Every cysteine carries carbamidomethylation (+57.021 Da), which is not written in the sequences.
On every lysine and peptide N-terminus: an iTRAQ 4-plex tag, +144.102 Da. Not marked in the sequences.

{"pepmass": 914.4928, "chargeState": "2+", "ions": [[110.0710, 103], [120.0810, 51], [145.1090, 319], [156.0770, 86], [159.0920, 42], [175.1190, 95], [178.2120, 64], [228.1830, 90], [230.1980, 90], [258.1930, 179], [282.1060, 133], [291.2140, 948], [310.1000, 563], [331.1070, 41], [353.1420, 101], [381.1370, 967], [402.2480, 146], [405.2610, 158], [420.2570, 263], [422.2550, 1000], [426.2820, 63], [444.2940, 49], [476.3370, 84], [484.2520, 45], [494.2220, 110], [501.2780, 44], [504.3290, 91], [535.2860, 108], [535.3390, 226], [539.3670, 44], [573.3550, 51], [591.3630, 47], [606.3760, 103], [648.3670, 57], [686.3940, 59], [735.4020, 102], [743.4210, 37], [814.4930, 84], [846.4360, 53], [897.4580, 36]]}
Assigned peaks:
291.2140 y1+ +K
420.2570 y2+ +E
535.2860 y3+ +D
648.3670 y4+ +I
735.4020 y5+ +S
258.1930 b1+ +L
405.2610 b2+ +F
504.3290 b3+ +V
591.3630 b4+ +S
402.2480 y2-H2O+
846.4360 y6-NH3+
573.3550 b4-H2O+
230.1980 a1+
476.3370 a3+
120.0810 immonium F
145.1090 whole tag
Leading candidate: LFVSCTIQSIDEK, secure, 99%
PTMs: only the fixed ones
Formula: C75[13C]6H134N18[15N]2O25S
Calculated monoisotopic mass: 1826.9692 Da
Explained intensity: 40%
Residues the ladder does not order: C5-Q8

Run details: Sample organism: Mus musculus. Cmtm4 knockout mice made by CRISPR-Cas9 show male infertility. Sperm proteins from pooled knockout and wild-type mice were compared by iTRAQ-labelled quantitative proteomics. Digestion enzyme: trypsin. Spectra were acquired on Q Exactive.